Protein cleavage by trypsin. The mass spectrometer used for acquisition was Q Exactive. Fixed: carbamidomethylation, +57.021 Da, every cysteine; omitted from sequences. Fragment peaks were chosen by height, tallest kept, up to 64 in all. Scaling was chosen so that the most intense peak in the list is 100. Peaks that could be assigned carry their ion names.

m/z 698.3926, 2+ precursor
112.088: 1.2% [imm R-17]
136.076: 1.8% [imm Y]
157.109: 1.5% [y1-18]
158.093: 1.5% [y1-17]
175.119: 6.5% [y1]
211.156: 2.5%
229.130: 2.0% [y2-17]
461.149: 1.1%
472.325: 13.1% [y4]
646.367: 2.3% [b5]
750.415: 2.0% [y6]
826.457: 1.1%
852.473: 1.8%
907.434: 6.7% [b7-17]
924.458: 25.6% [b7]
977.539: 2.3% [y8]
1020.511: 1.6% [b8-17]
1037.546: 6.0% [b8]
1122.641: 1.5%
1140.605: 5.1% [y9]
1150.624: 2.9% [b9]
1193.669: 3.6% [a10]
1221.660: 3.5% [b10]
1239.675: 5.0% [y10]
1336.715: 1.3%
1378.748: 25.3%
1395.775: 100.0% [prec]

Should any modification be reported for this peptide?
Negative.

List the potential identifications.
{"RVYNIYDIIAR": "99%"}

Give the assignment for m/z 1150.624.
At m/z 1150.624 the ion is b9, which denotes the first 9 residues (RVYNIYDII), charge 1+.

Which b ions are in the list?
b5, b7, b8, b9 and b10.